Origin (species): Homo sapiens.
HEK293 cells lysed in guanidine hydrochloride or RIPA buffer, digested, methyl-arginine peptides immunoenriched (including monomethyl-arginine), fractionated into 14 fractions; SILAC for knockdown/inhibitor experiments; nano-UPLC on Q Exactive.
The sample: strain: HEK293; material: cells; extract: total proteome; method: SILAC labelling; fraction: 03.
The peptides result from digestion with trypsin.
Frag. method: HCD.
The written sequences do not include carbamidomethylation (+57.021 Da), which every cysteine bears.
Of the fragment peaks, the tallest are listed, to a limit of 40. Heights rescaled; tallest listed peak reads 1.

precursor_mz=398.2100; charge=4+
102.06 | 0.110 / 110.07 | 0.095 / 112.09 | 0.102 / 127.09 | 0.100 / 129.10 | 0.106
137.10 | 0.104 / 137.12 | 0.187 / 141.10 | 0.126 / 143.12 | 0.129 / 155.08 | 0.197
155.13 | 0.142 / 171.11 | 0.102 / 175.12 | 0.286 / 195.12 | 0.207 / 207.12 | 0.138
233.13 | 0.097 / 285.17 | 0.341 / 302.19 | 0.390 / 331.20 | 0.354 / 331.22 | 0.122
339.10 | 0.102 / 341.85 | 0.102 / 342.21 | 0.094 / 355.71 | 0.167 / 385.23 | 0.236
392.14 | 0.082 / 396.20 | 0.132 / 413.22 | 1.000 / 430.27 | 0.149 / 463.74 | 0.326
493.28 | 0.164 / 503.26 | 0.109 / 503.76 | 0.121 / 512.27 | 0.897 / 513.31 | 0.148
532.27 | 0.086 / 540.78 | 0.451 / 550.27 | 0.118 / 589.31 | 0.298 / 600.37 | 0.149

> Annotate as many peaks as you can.
102.06: immonium E; 110.07: immonium H; 112.09: immonium R-NH3; 127.09: PG-CO internal; 155.08: PG internal; 175.12: y1; 207.12: b3²⁺; 285.17: b2; 331.22: y2; 341.85: y8³⁺; 355.71: y5²⁺; 385.23: a3; 396.20: b3-NH3; 413.22: b3; 463.74: y7²⁺; 503.26: y8-H2O²⁺; 503.76: y8-NH3²⁺; 512.27: y8²⁺; 532.27: y9-NH3²⁺; 540.78: y9²⁺; 550.27: b5-NH3; 589.31: y10²⁺

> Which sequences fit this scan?
RQQPGPSEHIERR 99%

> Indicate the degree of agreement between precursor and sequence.
A theoretical m/z of 398.2118 puts the error at -4.6 ppm.

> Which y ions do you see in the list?
y1, y2, y5, y7, y8, y9 and y10.